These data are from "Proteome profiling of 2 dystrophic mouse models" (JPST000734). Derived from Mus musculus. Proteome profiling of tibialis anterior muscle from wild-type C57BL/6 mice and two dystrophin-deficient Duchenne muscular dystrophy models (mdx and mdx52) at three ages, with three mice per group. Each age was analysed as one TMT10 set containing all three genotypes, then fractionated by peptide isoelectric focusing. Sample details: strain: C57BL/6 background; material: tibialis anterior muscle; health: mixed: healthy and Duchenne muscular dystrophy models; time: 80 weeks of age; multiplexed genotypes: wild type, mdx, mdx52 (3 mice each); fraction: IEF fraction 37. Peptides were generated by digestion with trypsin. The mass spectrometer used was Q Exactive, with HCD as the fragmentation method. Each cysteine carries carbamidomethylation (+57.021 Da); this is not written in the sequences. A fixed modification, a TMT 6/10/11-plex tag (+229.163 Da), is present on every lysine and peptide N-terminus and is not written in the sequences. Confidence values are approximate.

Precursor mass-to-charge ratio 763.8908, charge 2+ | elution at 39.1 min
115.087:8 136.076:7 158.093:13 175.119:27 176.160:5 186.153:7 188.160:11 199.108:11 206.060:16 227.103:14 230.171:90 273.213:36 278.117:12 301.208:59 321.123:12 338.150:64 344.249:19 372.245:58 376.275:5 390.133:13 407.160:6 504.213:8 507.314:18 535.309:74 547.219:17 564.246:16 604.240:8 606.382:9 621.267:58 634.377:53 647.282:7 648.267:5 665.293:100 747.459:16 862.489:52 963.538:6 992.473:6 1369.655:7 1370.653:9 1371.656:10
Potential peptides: {"AAYVLDTPEM(+31.99)R": "90%"}
Mods: dioxidation on M10
Share of listed intensity explained: 82%
Precursor neutral mass: 1525.767 Da
Annotated peaks:
115.087 8 none
136.076 7 immonium Y
158.093 13 y1-NH3
175.119 27 y1
176.160 5 none
186.153 7 none
188.160 11 none
199.108 11 internal-TP
206.060 16 none
227.103 14 internal-PE
230.171 90 tag ion
273.213 36 a1
278.117 12 none
301.208 59 b1
321.123 12 y2-NH3
338.150 64 y2
344.249 19 a2
372.245 58 b2
376.275 5 none
390.133 13 internal-PEM(+31.99)
407.160 6 none
504.213 8 none
507.314 18 a3
535.309 74 b3
547.219 17 y4-NH3
564.246 16 y4
604.240 8 none
606.382 9 a4
621.267 58 none
634.377 53 b4
647.282 7 y5-H2O
648.267 5 y5-NH3
665.293 100 y5
747.459 16 b5
862.489 52 b6
963.538 6 b7
992.473 6 y8
1369.655 7 none
1370.653 9 none
1371.656 10 none